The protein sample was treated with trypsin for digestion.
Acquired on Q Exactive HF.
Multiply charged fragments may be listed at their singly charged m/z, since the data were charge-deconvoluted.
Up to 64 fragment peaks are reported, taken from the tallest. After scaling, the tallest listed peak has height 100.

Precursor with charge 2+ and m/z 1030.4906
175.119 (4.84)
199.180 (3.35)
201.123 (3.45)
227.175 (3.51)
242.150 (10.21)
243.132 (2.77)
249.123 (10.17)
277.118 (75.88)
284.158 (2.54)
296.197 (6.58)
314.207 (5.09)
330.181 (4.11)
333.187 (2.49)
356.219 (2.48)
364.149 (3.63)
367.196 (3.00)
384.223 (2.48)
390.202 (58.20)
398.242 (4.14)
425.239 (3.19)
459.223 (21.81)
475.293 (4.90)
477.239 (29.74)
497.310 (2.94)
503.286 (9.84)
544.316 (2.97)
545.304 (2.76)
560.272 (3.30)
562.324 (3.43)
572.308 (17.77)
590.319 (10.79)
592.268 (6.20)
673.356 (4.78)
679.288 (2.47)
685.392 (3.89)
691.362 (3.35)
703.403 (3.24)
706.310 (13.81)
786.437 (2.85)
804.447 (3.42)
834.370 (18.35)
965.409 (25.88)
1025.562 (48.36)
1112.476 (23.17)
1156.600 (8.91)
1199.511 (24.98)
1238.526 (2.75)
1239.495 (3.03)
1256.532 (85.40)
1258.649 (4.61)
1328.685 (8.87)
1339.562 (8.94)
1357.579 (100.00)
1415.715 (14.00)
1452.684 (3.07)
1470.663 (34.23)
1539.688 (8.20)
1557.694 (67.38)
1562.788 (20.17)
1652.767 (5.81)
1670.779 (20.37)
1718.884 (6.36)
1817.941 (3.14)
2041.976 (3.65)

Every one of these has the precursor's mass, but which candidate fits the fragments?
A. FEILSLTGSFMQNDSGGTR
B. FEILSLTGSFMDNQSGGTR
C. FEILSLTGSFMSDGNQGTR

FEILSLTGSFMQNDSGGTR, option A.

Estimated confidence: 99%
Matched peaks:
175.12	y1
199.18	internal IL-CO
201.12	internal LS
227.18	internal IL
243.13	internal EI
249.12	a2
277.12	b2
296.20	internal ILS-H2O
314.21	internal ILS
333.19	y3
356.22	internal EIL
390.20	b3
475.29	a4
477.24	y5
503.29	b4
562.32	a5
572.31	b5-H2O
590.32	b5
592.27	y6
679.29	y13²⁺
685.39	b6-H2O
703.40	b6
706.31	y7
786.44	b7-H2O
804.45	b7
834.37	y8
965.41	y9
1112.48	y10
1199.51	y11
1238.53	y12-H2O
1239.50	y12-NH3
1256.53	y12
1339.56	y13-H2O
1357.58	y13
1470.66	y14
1539.69	y15-H2O
1557.69	y15
1652.77	b15-H2O
1670.78	b15